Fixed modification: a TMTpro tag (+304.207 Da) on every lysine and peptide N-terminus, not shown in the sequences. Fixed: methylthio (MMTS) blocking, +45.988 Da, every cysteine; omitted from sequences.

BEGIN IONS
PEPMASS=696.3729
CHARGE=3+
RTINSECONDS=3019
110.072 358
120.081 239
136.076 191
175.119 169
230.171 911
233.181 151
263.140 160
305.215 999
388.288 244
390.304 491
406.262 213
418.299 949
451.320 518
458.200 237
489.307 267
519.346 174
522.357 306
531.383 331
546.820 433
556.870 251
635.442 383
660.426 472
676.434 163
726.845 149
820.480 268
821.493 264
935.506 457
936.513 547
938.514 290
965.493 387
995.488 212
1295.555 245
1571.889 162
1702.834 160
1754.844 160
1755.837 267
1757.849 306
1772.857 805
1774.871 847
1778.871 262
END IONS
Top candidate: LLECADDRADLAK, 99%
Modified residues: only the fixed ones
Elemental formula: C76[13C]14H153N19[15N]4O28S2
Explained intensity: 40%
Cleavages seen: 8 of 12
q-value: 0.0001
Ion assignments:
m/z 305.22: whole tag
m/z 418.30: b1
m/z 451.32: y1
m/z 390.30: a1
m/z 660.43: b3
m/z 546.82: y7++
m/z 635.44: y3
m/z 531.38: b2
m/z 522.36: y2
m/z 489.31: y6++
m/z 458.20: internal-ADDR
m/z 995.49: b6
m/z 726.85: b10++

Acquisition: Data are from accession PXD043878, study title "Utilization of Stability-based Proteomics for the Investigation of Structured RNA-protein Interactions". The sample analysed here came from Homo sapiens. Sample details: strain: LNCaP; material: nuclear lysate. For digestion, trypsin was used. Data were collected with HCD fragmentation on Orbitrap Exploris 480.